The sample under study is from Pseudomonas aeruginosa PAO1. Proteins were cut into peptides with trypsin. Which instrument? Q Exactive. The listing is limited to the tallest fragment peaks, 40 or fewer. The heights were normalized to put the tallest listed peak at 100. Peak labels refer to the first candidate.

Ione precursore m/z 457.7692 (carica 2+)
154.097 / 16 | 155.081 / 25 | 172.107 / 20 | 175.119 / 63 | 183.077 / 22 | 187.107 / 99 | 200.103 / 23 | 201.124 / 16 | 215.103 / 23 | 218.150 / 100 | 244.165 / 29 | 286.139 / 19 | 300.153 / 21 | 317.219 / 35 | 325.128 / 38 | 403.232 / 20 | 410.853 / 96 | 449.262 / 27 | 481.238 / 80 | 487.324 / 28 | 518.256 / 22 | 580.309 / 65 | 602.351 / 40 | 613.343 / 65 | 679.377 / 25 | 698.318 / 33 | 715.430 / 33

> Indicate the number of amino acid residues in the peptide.
Peptide length = 9 residues.

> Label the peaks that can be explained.
218.150: y2
317.219: y3
487.324: y5
244.165: y5++
602.351: y6
715.430: y7
200.103: b2
201.124: y2-NH3
183.077: b2-NH3
481.238: b5-H2O
580.309: b6-H2O
679.377: b7-H2O
172.107: a2
286.139: DAV internal
300.153: ALD internal

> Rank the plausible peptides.
QALDAVVAK (0.99)

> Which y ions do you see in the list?
y2, y3, y5, y6 and y7.

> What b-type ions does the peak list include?
b2.

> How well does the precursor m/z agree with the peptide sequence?
+0.6 ppm, based on a calculated m/z of 457.7689.